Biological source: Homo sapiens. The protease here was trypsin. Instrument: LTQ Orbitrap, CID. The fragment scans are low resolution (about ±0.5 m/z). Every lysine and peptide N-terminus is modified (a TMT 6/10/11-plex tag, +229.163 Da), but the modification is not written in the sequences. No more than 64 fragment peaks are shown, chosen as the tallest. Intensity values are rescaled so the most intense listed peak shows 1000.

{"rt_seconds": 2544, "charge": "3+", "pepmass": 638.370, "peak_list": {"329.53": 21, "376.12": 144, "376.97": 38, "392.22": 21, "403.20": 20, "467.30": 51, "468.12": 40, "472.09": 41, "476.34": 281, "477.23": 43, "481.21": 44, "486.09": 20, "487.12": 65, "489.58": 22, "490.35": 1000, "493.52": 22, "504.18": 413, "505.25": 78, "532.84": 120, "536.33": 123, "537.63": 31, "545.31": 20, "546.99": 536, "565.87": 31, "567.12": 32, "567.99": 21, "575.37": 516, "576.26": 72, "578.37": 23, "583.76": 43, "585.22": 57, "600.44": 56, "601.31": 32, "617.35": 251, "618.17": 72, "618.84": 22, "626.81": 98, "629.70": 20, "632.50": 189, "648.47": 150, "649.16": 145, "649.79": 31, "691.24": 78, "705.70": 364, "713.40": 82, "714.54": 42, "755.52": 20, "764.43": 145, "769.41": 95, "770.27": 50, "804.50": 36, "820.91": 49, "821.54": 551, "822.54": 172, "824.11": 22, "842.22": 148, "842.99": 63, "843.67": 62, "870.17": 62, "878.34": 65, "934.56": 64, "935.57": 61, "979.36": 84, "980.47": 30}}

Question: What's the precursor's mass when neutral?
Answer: 1912.088 Da = 3 × (m/z − 1.00728).

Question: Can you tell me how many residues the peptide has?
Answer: It has 12 residues.

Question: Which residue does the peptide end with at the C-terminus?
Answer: K = lysine.

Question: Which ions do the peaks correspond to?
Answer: y1 +K 376.12, y2 +Q 504.18, y3 +L 617.35, y4 +F 764.43, y5 +G 821.54, y6 +L 934.56, y7++ +H 536.33, b2 +QN 472.09, b3 +I 585.22, b4 +Q 713.40, b5 +E 842.22, b6 +H 979.36, b6++ 490.35, b7++ +L 546.99, b8++ +G 575.37, b9++ +F 649.16, b10++ +L 705.70, b11++ or y11-H2O++ 769.41, prec-H2O+++ 632.50, y1 iso1 376.97, y2 iso1 505.25, y3 iso1 618.17, b4 iso1 714.54, y5 iso1 822.54, b6 iso1 980.47

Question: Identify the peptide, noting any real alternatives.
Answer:
- QNIQEHLGFLQK, probability 0.99

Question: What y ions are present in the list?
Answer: y1, y2, y3, y4, y5, y6 and y7.

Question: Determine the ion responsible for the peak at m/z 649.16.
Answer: At m/z 649.16 the ion is b9++, which denotes the first 9 residues (QNIQEHLGF), charge 2+.

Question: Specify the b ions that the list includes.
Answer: b2, b3, b4, b5, b6, b7, b8, b9 and b10.